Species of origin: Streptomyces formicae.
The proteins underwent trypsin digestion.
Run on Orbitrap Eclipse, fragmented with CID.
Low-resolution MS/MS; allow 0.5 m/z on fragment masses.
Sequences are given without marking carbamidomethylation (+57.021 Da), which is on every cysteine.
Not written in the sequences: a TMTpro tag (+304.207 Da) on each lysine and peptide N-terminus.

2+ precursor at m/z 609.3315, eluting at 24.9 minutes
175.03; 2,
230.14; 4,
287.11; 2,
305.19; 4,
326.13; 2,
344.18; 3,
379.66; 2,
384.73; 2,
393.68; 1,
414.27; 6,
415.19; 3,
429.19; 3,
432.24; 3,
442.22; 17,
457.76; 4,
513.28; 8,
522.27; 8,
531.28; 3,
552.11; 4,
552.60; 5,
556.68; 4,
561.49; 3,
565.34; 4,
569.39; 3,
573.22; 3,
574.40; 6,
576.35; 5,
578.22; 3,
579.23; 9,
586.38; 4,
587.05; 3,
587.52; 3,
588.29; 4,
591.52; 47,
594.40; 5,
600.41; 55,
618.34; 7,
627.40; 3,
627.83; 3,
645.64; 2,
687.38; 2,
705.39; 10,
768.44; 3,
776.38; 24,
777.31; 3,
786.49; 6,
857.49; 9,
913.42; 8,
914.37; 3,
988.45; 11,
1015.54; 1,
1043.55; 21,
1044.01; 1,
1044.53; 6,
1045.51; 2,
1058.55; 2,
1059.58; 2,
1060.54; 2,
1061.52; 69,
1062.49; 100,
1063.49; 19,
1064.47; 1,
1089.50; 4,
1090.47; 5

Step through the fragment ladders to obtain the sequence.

The precursor has m/z 609.3315 and charge 2+, which gives a neutral mass of 1216.648 Da.

y ladder, starting at 19.018 for water plus a proton, read from the C-terminus:
y1 175.03: +156.01 = R
y? 432.24: +257.21 = a gap (could be A + W, or C(+57.02) + P, or E + Q, or R + T, in either order)
y? 531.28: +99.04 = V
y? 618.34: +87.06 = S
y? 705.39: +87.05 = S
y? 776.38: +70.99 = A
MH+ exceeds the last y ion by 441.28, corresponding to H with the terminal +304.21

b-ion ladder, read starting at the N-terminus, from a single proton (1.007):
b1 442.22: +441.21 = H with the terminal +304.21
b? 786.49: +344.27 = a stretch of undetermined residues
b? 857.49: +71.00 = A
b? 1043.55: +186.06 = a gap (could be W, or A + D, or E + G, or S + V, in either order)
Step from the last b ion to MH+ less water: 156.10 = R

That gives HASSVA[186.06 Da]R; these steps do not settle the rest.

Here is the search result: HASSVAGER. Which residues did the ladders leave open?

186.06 Da is GE, whose residues add up to 186.064.
Calculated mass 1216.648 Da; observed 1216.648 Da.

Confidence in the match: almost certain
Marked peaks:
ion	m/z
y1	175.03
y4	432.24
y5	531.28
y6	618.34
y7	705.39
y8	776.38
b1	442.22
b5	786.49
b6	857.49
b8	1043.55
y2-NH3	287.11
b5-H2O	768.44
y8 iso1	777.31